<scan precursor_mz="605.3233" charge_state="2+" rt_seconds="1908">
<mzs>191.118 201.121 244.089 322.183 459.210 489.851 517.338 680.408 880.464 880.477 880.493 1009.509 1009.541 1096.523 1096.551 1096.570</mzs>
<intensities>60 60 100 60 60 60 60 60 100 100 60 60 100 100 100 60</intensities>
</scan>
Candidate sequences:
- ISEEAYVSAIK (0.99)
Modified residues: none
Monoisotopic mass: 1208.6289 Da
Precursor mass error: +2.6 ppm
Matched intensity: 42%
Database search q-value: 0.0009
Precursor neutral mass: 1208.632 Da
Peak labels: 517.338: y5 | 680.408: y6 | 880.477: y8 | 1009.509: y9 | 1096.551: y10 | 201.121: b2 | 459.210: b4

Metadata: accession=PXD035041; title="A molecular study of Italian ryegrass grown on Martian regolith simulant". Material from Lolium multiflorum was analysed. Sample details: material: root. The protease here was trypsin. The experiment used TripleTOF 6600 as its mass spectrometer.